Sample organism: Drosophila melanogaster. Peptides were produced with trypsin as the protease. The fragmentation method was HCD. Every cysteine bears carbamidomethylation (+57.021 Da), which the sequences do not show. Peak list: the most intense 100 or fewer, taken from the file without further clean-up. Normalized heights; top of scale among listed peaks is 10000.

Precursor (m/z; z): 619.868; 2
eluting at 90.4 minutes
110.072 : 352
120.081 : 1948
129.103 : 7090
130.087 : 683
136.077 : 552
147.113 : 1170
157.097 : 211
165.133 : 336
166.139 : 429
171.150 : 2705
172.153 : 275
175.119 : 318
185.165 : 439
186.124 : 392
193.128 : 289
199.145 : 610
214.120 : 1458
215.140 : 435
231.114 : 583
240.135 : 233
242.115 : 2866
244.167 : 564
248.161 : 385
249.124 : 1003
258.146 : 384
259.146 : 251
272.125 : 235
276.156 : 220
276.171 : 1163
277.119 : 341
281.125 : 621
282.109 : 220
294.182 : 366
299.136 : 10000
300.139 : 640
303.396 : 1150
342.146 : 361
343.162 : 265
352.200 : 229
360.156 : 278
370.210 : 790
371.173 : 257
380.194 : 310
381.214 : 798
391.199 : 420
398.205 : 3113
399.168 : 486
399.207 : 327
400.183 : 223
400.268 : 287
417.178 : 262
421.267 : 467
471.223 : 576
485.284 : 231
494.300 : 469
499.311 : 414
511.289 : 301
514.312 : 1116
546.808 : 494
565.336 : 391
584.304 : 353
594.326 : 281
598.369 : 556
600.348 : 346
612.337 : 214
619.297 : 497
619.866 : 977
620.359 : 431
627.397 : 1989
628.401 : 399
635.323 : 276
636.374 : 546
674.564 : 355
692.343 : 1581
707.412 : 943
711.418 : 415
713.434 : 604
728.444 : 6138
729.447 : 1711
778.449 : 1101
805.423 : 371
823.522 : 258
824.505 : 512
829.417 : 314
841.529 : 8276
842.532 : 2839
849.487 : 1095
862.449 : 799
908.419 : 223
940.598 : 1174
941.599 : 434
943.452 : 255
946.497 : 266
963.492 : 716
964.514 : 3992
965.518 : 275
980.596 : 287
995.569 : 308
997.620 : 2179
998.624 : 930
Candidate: [+27.9949]-NVGVITLNRPK, 75%
Precursor neutral mass: 1237.721 Da
Marked peaks:
299.136,b3
841.529,y7
129.103,y1-H2O
728.444,y6
398.205,b4
242.115,b2
842.532,y7 iso1
997.620,y9
627.397,y5
729.447,y6 iso1
214.120,a2
940.598,y8
147.113,y1
514.312,y4
619.866,precursor++
707.412,b7-H2O
998.624,y9 iso1
370.210,a4
130.087,y1-NH3
300.139,b3 iso1
281.125,b3-H2O
244.167,y2
824.505,y7-NH3
421.267,y7++
215.140,internal IT
941.599,y8 iso1
711.418,y6-NH3
499.311,y9++
628.401,y5 iso1
399.207,b4 iso1
380.194,b4-H2O
995.569,b9
511.289,b5
400.268,y3
980.596,y9-NH3
594.326,b6-H2O
823.522,y7-H2O
485.284,internal TLNR
282.109,b3-NH3
612.337,b6
157.097,internal VG